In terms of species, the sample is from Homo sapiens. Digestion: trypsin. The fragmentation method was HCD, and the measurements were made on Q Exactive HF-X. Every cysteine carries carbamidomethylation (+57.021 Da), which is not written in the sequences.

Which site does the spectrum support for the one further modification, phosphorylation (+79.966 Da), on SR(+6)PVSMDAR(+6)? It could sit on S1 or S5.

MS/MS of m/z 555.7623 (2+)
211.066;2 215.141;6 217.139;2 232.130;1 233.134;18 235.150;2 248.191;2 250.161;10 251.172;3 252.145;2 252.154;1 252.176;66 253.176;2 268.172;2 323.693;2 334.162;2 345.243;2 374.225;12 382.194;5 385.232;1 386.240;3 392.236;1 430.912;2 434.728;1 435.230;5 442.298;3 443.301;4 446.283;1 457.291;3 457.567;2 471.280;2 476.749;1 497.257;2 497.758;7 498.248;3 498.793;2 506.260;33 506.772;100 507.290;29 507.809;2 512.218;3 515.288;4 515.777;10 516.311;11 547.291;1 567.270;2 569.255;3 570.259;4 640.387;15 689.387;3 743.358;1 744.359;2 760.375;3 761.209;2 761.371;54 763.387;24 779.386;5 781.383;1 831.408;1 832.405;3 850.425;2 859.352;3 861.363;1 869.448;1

The modification lies on S5, hence SR(+6)PVS(ph)MDAR(+6). It is S5, and not S1, that fits b2 at 250.161, b4 at 446.283 and y7 at 861.363.

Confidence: confident
Ions assigned:
- b2-17, 233.134
- y2-17, 235.150
- b2, 250.161
- y2, 252.176
- y7-98^2, 382.194
- b4, 446.283
- y4, 498.248
- precursor-98^2, 506.772
- y5-98, 567.270
- b7-98, 761.371
- y7-98, 763.387
- b8-98, 832.405
- b7, 859.352
- y7, 861.363